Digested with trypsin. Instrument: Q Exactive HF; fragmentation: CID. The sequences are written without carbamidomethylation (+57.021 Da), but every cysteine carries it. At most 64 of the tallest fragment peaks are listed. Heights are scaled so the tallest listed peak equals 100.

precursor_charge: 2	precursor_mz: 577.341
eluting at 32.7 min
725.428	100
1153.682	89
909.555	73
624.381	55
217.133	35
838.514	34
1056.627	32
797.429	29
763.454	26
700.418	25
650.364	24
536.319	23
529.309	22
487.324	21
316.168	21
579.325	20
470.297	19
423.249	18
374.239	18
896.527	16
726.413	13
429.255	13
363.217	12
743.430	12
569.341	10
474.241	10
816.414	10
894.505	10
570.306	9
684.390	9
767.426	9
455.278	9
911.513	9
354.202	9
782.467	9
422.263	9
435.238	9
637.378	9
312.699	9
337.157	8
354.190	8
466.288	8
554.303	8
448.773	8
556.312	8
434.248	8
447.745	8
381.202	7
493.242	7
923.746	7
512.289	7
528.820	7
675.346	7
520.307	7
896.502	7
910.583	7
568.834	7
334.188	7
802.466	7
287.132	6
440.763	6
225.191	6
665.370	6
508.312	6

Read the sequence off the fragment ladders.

Precursor m/z = 577.341, charge = 2+, neutral mass = 1152.667 Da.

Reading from the C-terminal end, the y series starts at water plus a proton (19.018):
y? 374.239: +355.221 = residues not identified by this step
y? 487.324: +113.085 = L/I
y? 624.381: +137.057 = H
y? 725.428: +101.047 = T
y? 838.514: +113.086 = L/I
y? 909.555: +71.041 = A
y? 1056.627: +147.072 = F
What is left from the last y ion to MH+: 97.05 = P

Here is the b series, read from the N-terminus and starting from a proton (1.007):
b? 316.168: +315.161 = residues not identified by this step
b? 429.255: +113.087 = L/I

What the steps support is PFALTHL(355.221 Da); they leave the rest open. Read L as L or I.

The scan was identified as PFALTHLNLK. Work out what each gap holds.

The gap of 355.221 is NLK, calculated 355.222.
Total: 1152.666 Da calculated, 1152.667 Da from the precursor.

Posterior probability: 99%
Peak identities: y6 (725.428), y8 (909.555), y5 (624.381), a2 (217.133), y7 (838.514), y9 (1056.627), y4 (487.324), b3 (316.168), y4-NH3 (470.297), y3 (374.239), b4 (429.255), y6^2 (363.217), y8^2 (455.278), y5^2 (312.699), b8^2 (447.745), b5-H2O (512.289), y9^2 (528.820), y9-NH3^2 (520.307), parent-NH3^2 (568.834), b6^2 (334.188)